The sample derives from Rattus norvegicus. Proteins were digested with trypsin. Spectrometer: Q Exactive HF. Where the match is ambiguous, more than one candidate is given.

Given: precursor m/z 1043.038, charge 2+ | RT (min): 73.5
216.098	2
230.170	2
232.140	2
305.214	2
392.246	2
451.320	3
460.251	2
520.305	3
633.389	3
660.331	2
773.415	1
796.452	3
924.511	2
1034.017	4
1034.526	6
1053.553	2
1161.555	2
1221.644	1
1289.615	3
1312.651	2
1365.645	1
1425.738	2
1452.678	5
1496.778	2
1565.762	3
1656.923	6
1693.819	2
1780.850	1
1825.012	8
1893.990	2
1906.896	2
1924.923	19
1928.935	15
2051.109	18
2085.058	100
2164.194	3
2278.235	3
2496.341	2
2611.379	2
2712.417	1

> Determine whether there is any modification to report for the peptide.
Yes, modified as follows: a TMTpro tag on the N-terminus and carbamidomethylation on C7.

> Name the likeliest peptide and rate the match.
#1 (tmtpro)-SQLYQEC(cam)VLAEVEGR, very high

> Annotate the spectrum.
- y2, 232.140
- y4, 460.251
- y6, 660.331
- y7, 773.415
- y10, 1161.555
- y11, 1289.615
- y12, 1452.678
- y13, 1565.762
- y14, 1693.819
- b1, 392.246
- b2, 520.305
- b3, 633.389
- b4, 796.452
- b5, 924.511
- b6, 1053.553
- b8, 1312.651
- b9, 1425.738
- b10, 1496.778
- prec-17^2+, 1034.526
- prec, 2085.058
- cleaved tag, 305.214

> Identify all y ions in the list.
y2, y4, y6, y7, y10, y11, y12, y13 and y14.

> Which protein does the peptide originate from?
Regulator of G-protein signaling 12 (Rgs12, O08774), residues 825 to 839.

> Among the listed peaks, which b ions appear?
b1, b2, b3, b4, b5, b6, b8, b9 and b10.

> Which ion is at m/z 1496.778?
The signal at m/z 1496.778 corresponds to b10, namely the first 10 residues (SQLYQECVLA), charge 1+.